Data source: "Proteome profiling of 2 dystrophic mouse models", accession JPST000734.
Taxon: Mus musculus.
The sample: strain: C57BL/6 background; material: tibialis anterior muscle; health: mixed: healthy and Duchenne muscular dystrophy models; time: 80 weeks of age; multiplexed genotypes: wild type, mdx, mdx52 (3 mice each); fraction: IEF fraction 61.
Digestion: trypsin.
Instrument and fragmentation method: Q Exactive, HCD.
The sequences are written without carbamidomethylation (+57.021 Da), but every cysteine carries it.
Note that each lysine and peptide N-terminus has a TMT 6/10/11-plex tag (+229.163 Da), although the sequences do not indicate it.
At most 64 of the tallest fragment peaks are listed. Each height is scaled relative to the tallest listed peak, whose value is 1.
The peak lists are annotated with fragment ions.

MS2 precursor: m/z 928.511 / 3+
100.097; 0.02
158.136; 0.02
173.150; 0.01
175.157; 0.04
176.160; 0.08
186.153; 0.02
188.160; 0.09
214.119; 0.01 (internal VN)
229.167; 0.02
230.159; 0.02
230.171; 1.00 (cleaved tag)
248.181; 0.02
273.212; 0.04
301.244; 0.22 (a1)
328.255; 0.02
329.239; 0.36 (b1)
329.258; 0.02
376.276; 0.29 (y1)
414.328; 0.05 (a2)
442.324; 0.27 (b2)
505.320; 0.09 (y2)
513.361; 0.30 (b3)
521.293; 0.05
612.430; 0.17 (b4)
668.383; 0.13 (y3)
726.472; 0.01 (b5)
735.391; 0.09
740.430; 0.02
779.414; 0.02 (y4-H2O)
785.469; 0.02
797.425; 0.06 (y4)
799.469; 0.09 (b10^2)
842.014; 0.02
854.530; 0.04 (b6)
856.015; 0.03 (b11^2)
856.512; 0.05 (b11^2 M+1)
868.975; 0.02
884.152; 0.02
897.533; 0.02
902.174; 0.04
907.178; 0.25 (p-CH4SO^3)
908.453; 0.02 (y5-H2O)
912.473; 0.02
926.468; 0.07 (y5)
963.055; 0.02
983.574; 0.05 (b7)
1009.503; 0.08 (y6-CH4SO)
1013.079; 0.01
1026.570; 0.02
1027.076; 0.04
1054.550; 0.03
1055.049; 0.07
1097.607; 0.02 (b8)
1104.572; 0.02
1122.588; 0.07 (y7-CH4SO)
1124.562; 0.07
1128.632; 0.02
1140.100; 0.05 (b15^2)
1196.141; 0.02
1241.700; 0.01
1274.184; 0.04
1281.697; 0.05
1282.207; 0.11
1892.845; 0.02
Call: VLAVNQENE(me)KLM(ox)EEYEK [90%]
Modifications: methylation on E9 and oxidation on M12; Backbone bonds with an ion: 15 of 16; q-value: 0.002; Protein: Alpha-actinin-3 (Actn3, O88990); Species: Mus musculus; Observed mass: 2782.511 Da; Residues whose order the peaks leave open: E9-K10